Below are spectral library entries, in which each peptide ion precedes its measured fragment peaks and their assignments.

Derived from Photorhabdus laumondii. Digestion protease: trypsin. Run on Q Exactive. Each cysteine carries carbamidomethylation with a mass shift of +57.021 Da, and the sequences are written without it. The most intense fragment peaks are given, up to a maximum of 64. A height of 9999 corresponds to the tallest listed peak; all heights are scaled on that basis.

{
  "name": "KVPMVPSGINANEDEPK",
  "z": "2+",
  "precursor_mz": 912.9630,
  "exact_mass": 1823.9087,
  "masses": [129.102, 147.113, 153.102, 181.133, 183.149, 200.176, 201.106, 210.160, 226.155, 228.171, 229.101, 244.166, 246.156, 299.244, 300.174, 328.169, 355.198, 373.209, 399.243, 411.243, 425.223, 427.237, 456.263, 488.235, 527.338, 538.307, 555.332, 571.310, 617.279, 635.799, 682.361, 685.334, 731.321, 783.360, 790.870, 799.381, 802.358, 848.393, 848.916, 898.390, 904.450, 916.401, 1010.404, 1027.433, 1029.491, 1086.509, 1126.505, 1173.539, 1225.555, 1252.583, 1253.572, 1270.593, 1354.597, 1369.663, 1452.720, 1500.706, 1581.759, 1597.756],
  "heights": [2346, 163, 293, 120, 346, 165, 1081, 152, 245, 463, 5288, 1584, 166, 186, 177, 5331, 485, 367, 138, 534, 143, 343, 194, 211, 1171, 451, 969, 195, 125, 1810, 186, 1013, 276, 131, 146, 3210, 238, 154, 242, 449, 133, 617, 129, 603, 153, 372, 102, 448, 195, 321, 406, 9999, 286, 829, 172, 280, 444, 1427],
  "ann": ["y1-H2O", "y1", "", "", "", "a2", "internal PM-CO", "b2-H2O", "y2-H2O", "b2", "internal PM", "y2", "", "", "", "internal VPM", "y3-H2O", "y3", "", "", "internal PMVP", "internal VPMV", "b4", "y4", "a5", "b5-NH3", "b5", "", "y5", "y12^2", "", "y13^2", "y6", "", "y15-NH3^2", "y15^2", "y7", "", "y16^2", "y8-H2O", "parent-NH3^2", "y8", "", "", "y9", "y10", "", "y11", "", "y12-H2O", "y12-NH3", "y12", "", "y13", "b14", "y14", "b15", "y15"]
}
ID confidence: 99%